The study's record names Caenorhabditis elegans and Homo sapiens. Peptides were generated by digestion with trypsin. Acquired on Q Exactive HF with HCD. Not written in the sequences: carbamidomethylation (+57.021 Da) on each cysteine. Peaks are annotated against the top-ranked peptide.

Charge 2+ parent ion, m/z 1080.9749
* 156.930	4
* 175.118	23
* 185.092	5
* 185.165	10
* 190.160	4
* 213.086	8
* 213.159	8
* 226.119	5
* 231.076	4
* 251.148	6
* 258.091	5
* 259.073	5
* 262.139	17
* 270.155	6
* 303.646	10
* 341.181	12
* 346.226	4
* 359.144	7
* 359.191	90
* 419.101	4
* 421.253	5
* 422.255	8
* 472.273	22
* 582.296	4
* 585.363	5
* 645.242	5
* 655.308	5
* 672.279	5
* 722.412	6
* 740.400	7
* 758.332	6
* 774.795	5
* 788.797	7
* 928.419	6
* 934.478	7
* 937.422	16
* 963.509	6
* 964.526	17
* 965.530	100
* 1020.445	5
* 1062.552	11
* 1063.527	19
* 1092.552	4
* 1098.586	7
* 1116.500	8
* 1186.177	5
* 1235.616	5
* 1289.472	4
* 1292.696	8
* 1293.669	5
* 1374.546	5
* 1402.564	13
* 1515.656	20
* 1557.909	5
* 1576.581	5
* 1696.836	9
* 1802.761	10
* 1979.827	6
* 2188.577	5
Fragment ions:
262.139 → y2
359.191 → y3
472.273 → y4
585.363 → y5
722.412 → y6
1293.669 → y11
937.422 → y15^2+
1576.581 → b13
788.797 → b13^2+
1802.761 → b15
341.181 → y3-H2O
928.419 → y15-H2O^2+
Best match: TADPCCYGHTQ(deam)FHLLPDK (0.55)
Precursor neutral mass: 2159.935 Da